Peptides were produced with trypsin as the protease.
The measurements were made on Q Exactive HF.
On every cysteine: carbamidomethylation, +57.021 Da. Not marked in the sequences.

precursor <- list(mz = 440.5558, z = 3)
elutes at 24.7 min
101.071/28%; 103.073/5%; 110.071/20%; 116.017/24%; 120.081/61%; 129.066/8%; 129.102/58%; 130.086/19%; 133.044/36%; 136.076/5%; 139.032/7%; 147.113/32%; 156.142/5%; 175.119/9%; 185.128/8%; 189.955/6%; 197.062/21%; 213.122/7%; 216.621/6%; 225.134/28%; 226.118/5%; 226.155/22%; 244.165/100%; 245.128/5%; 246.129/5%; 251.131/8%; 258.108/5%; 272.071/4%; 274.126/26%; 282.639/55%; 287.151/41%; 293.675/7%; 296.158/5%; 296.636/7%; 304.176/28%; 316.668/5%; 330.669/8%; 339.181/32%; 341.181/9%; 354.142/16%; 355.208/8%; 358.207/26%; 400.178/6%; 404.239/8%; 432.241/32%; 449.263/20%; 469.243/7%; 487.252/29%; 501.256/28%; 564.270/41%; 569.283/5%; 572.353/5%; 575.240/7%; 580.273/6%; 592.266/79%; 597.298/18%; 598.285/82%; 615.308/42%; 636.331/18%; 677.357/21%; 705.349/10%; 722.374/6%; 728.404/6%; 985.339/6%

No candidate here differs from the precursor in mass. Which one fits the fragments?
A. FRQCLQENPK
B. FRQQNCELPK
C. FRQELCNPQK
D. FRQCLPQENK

A fits best.

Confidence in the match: 0.99
Peaks accounted for: 147.113 = y1, 244.165 = y2, 358.207 = y3, 487.252 = y4, 615.308 = y5, 304.176 = b2, 432.241 = b3, 216.621 = b3++, 592.266 = b4, 296.636 = b4++, 705.349 = b5, 129.102 = y1-H2O, 130.086 = y1-NH3, 226.155 = y2-H2O, 341.181 = y3-NH3, 469.243 = y4-H2O, 597.298 = y5-H2O, 598.285 = y5-NH3, 287.151 = b2-NH3, 575.240 = b4-NH3, 404.239 = a3, 564.270 = a4, 677.357 = a5, 258.108 = QE internal, 101.071 = Imm-Q, 120.081 = Imm-F, 133.044 = Imm-C(cam)